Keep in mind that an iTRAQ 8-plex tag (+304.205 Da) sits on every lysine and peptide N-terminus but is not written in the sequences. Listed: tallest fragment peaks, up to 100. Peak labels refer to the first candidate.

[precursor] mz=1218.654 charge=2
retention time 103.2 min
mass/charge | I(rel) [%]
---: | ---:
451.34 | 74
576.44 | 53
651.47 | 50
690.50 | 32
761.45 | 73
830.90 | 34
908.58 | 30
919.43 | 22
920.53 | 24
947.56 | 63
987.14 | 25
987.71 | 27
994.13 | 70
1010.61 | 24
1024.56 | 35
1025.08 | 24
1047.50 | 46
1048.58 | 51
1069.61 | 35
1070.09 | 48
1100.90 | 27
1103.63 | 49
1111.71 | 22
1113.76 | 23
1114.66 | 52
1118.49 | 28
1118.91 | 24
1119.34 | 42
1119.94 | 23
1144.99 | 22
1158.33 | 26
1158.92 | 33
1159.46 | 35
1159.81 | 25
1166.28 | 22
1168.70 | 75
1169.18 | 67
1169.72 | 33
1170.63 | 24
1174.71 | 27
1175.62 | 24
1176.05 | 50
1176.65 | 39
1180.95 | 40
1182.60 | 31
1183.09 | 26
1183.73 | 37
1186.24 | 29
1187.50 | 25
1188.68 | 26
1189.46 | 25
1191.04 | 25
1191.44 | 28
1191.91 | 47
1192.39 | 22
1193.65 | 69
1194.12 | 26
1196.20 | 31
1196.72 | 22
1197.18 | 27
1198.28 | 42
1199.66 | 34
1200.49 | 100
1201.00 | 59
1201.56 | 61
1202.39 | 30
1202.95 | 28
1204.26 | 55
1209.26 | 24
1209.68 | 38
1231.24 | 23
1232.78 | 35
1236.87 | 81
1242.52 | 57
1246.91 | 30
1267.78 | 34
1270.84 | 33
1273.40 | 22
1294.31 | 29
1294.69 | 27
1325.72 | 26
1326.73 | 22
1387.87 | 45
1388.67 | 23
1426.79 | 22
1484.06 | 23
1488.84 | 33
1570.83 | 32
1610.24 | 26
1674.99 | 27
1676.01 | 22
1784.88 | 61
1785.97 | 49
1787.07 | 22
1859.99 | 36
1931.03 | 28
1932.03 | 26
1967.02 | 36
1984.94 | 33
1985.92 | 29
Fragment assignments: 451.34: y1+; 576.44: b3+; 651.47: y3+; 690.50: b5+; 761.45: b6+; 908.58: y6+; 947.56: b7+; 1048.58: b8+; 1193.65: b9-H2O+; 1209.26: parent-H2O++; 1325.72: b10+; 1326.73: b10+ isotope; 1387.87: y10+; 1388.67: y10+ isotope; 1426.79: b11+; 1488.84: y11+; 1674.99: y12+; 1676.01: y12+ isotope; 1784.88: b15+; 1785.97: b15+ isotope; 1859.99: y15+; 1931.03: y16+; 1932.03: y16+ isotope; 1967.02: b17-H2O+; 1984.94: b17+; 1985.92: b17+ isotope
ID: TVAGGAWTYNTTSAVTVK with an M+1 precursor (80%) or another sequence or form (20%)
Precursor neutral mass: 2435.293 Da (M+1 peak)

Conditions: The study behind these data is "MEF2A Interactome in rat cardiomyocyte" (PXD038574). Sample origin: Rattus norvegicus. The sample: strain: Sprague Dawley; material: primary neonatal cardiomyocytes; treatment: anti-Flag immunoprecipitation; medium: DMEM/F12 with 10% fetal bovine serum; mixed conditions: 3 Flag-MEF2A transfected and 3 non-transfected control IPs. Digested with trypsin. Note that the data were acquired on Orbitrap Fusion with CID fragmentation. Fragments were measured at unit resolution, so match them within 0.5 m/z.